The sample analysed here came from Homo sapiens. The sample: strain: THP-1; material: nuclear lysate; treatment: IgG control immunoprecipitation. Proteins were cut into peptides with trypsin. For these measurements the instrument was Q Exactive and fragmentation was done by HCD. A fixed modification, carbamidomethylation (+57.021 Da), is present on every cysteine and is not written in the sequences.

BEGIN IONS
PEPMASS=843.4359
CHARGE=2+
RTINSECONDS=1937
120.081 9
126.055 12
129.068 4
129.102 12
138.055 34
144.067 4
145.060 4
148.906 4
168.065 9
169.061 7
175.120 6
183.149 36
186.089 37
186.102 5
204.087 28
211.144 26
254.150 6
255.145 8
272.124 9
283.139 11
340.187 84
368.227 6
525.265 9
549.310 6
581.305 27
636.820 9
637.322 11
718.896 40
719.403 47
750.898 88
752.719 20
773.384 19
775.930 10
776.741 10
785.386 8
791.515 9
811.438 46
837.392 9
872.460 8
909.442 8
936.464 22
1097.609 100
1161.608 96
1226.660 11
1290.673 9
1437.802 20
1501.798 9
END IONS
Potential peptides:
1. GQPLEPKVYTM(ox)GPPR | very strong, 99%
Modified residues: oxidation on M11
Error: -2.0 ppm
Explained intensity: 68%
Bonds covered: 7 of 14
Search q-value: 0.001
Measured neutral mass: 1684.857 Da
Fragment ions: y1 (175.120) | y7 (837.392) | y8 (936.464) | y10 (1161.608) | y10^2 (581.305) | y11 (1290.673) | y13^2 (750.898) | b2 (186.089) | b3 (283.139) | b5 (525.265) | y8-64 (872.460) | y10-64 (1097.609) | y10-64^2 (549.310) | y11-64 (1226.660) | y11-18^2 (636.820) | y11-17^2 (637.322) | y13-64^2 (718.896) | b2-17 (169.061) | a3 (255.145) | parent-64^2 (811.438) | internal PLE (340.187) | y13-64^2 iso1 (719.403)